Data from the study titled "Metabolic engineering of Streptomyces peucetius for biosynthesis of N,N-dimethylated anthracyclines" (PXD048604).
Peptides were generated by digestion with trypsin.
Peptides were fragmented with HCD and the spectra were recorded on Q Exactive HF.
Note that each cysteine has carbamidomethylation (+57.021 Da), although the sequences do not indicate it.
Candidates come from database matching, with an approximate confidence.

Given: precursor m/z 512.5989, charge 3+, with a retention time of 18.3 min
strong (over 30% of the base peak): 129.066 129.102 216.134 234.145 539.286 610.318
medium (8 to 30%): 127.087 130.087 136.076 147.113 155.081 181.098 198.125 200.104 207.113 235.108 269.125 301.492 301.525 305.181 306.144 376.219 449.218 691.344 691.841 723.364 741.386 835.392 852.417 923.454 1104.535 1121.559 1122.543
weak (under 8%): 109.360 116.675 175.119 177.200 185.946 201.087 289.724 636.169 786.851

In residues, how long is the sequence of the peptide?
17 residues long.

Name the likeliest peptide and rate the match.
AGASKPTAGNAAYAASK (99%)

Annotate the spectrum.
147.11 is y1 +K, 234.15 is y2 +S, 305.18 is y3 +A, 376.22 is y4 +A, 539.29 is y5 +Y, 610.32 is y6 +A, 852.42 is y9 +GNA, 923.45 is y10 +A, 1121.56 is y12 +PT, 129.07 is b2 +AG, 200.10 is b3 +A, 741.39 is b9, 129.10 is y1-H2O, 130.09 is y1-NH3, 216.13 is y2-H2O, 835.39 is y9-NH3, 1104.54 is y12-NH3, 269.13 is b4-H2O, 207.11 is AY-CO internal, 235.11 is AY internal, 306.14 is AAY internal, 136.08 is immonium Y

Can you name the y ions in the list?
y1, y2, y3, y4, y5, y6, y9, y10 and y12.